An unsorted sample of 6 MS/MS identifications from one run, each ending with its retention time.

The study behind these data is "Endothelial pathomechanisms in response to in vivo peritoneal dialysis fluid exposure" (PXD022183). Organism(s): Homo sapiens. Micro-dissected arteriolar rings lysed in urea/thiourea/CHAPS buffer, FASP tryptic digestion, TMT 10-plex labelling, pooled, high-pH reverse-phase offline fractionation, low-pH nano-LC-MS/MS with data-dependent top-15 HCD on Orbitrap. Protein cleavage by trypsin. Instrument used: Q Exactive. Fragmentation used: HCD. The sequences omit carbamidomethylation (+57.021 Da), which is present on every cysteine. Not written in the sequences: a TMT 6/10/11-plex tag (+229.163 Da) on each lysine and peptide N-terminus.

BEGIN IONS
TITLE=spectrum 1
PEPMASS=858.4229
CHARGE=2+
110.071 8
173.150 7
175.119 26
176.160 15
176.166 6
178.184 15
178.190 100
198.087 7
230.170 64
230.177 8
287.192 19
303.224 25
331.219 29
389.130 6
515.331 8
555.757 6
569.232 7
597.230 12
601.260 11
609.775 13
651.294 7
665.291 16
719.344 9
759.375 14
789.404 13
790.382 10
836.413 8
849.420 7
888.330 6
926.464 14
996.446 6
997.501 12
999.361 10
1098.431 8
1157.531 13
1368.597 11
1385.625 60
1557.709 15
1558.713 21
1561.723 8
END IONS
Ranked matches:
- TPMCAHCNQVIR | 0.99
Marked peaks: 175.119 [y1], 515.331 [y4], 789.404 [y6], 926.464 [y7], 997.501 [y8], 1157.531 [y9], 1385.625 [y11], 331.219 [b1], 719.344 [b4], 790.382 [b5], 601.260 [b8²⁺], 665.291 [b9²⁺], 1368.597 [y11-NH3], 303.224 [a1], 849.420 [precursor-H2O²⁺], 389.130 [PMC internal], 597.230 [PMCAH internal], 110.071 [immonium H], 230.170 [intact tag]
tR = 42.5 min

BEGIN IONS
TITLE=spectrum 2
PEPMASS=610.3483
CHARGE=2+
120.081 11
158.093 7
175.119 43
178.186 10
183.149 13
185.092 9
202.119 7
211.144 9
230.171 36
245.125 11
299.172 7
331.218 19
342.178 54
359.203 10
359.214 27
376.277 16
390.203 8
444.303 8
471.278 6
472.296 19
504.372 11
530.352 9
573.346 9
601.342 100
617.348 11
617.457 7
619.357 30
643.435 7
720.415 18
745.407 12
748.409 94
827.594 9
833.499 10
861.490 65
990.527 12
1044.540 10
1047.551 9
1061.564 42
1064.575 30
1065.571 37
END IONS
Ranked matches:
- EIEFLPSR | 0.98
Marked peaks: 175.119 [y1], 359.203 [y3], 619.357 [y5], 359.214 [b1], 472.296 [b2], 601.342 [b3], 748.409 [b4], 861.490 [b5], 158.093 [y1-NH3], 245.125 [y2-NH3], 342.178 [y3-NH3], 331.218 [a1], 444.303 [a2], 573.346 [a3], 720.415 [a4], 833.499 [a5], 183.149 [LP-CO internal], 185.092 [PS internal], 211.144 [LP internal], 390.203 [IEF internal], 120.081 [immonium F], 230.171 [intact tag]
tR = 78.7 min

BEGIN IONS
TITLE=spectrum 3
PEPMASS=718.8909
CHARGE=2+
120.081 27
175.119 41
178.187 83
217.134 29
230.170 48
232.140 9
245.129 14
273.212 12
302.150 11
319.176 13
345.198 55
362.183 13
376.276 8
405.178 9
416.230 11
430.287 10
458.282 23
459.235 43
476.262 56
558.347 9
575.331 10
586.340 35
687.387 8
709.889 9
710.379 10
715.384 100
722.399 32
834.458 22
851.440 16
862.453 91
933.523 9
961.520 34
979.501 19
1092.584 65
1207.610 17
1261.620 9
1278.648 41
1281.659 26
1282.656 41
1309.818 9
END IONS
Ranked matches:
- DLQEFVPFGR | 0.99
Marked peaks: 175.119 [y1], 232.140 [y2], 476.262 [y4], 575.331 [y5], 722.399 [y6], 851.440 [y7], 979.501 [y8], 1092.584 [y9], 345.198 [b1], 458.282 [b2], 586.340 [b3], 715.384 [b4], 862.453 [b5], 961.520 [b6], 362.183 [y3-NH3], 459.235 [y4-NH3], 430.287 [a2], 558.347 [a3], 687.387 [a4], 834.458 [a5], 933.523 [a6], 709.889 [precursor-H2O²⁺], 710.379 [precursor-NH3²⁺], 217.134 [PF-CO internal], 245.129 [PF internal], 302.150 [PFG internal], 405.178 [QEF internal], 120.081 [immonium F], 230.170 [intact tag]
tR = 96.9 min

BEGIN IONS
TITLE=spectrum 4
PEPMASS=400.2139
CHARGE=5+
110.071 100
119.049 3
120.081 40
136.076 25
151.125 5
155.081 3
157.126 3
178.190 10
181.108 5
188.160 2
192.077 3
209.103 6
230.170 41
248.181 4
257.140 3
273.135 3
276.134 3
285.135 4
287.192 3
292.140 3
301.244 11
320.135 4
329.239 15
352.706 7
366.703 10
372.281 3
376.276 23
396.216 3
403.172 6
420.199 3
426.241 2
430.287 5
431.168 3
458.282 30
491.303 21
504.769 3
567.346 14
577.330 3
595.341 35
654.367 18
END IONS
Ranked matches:
- VEHHFQQAHYDK | 0.99
Marked peaks: 376.276 [y1], 491.303 [y2], 654.367 [y3], 396.216 [y4²⁺], 329.239 [b1], 458.282 [b2], 595.341 [b3], 366.703 [b4²⁺], 577.330 [b3-H2O], 301.244 [a1], 430.287 [a2], 567.346 [a3], 181.108 [AH-CO internal], 209.103 [AH internal], 257.140 [HF-CO internal], 276.134 [FQ internal], 285.135 [HF internal], 110.071 [immonium H], 120.081 [immonium F], 136.076 [immonium Y], 230.170 [intact tag]
tR = 36.3 min

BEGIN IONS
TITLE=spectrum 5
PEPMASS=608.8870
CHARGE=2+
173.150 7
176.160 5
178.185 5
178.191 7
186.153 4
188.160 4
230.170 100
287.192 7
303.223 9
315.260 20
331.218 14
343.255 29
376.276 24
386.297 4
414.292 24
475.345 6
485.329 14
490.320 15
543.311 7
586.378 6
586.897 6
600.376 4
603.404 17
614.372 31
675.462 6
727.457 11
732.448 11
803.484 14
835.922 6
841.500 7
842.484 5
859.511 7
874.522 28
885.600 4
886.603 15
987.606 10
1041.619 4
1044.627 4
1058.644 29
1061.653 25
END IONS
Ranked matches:
- LAAELNK | 0.99
Marked peaks: 376.276 [y1], 490.320 [y2], 603.404 [y3], 732.448 [y4], 803.484 [y5], 874.522 [y6], 343.255 [b1], 414.292 [b2], 485.329 [b3], 614.372 [b4], 727.457 [b5], 841.500 [b6], 586.378 [y3-NH3], 315.260 [a1], 386.297 [a2], 600.376 [precursor-NH3²⁺], 230.170 [intact tag]
tR = 67.8 min

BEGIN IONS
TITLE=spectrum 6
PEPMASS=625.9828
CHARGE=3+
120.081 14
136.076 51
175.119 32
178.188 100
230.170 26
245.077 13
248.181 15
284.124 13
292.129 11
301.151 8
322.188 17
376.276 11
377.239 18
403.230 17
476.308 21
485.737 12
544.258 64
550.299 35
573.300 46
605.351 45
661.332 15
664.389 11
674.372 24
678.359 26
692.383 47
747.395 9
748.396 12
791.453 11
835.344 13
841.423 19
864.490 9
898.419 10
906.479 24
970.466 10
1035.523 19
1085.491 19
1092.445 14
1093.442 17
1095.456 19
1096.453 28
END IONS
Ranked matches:
- FVESVDEYQFVER | 0.99
Marked peaks: 175.119 [y1], 403.230 [y3], 550.299 [y4], 678.359 [y5], 841.423 [y6], 970.466 [y7], 485.737 [y7²⁺], 1085.491 [y8], 377.239 [b1], 476.308 [b2], 605.351 [b3], 692.383 [b4], 791.453 [b5], 906.479 [b6], 1035.523 [b7], 661.332 [y5-NH3], 674.372 [b4-H2O], 664.389 [a4], 245.077 [DE internal], 292.129 [YQ internal], 120.081 [immonium F], 136.076 [immonium Y], 230.170 [intact tag]
tR = 88.6 min